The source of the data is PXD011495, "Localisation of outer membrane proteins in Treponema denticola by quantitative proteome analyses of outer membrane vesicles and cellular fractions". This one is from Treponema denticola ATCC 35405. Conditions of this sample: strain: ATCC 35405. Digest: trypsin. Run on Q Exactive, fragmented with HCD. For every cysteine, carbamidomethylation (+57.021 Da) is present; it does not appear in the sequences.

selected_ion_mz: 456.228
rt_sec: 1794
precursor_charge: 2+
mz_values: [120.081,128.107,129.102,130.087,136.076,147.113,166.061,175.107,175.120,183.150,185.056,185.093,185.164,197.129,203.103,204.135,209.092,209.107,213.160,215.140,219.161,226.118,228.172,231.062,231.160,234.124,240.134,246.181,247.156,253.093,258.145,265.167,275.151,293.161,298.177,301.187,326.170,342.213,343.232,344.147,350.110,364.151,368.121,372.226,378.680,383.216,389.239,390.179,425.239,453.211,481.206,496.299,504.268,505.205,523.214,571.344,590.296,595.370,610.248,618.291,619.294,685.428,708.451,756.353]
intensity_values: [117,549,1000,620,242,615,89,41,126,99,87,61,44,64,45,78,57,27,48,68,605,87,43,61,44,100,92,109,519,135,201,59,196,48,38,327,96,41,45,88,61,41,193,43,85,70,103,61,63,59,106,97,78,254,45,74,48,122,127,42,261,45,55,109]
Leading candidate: [+42.0106]-IHDDLEK 80% or [+42.0106]-LHDDLEK 5%
Mass alone cannot separate the I and L versions.
Neutral mass: 910.441 Da
Ions assigned (first sequence):
* 129.10 = y1-H2O
* 130.09 = y1-NH3
* 147.11 = y1
* 128.11 = a1
* 619.29 = y5
* 505.21 = b4-H2O
* 258.15 = y2-H2O
* 275.15 = b2-H2O
* 368.12 = internal HDD
* 756.35 = y6
* 481.21 = internal HDDL
* 389.24 = y3
* 344.15 = internal DDL
* 378.68 = y6 2+
* 504.27 = y4
* 390.18 = b3-H2O
* 265.17 = a2
* 293.16 = b2
* 523.21 = b4
* 618.29 = b5-H2O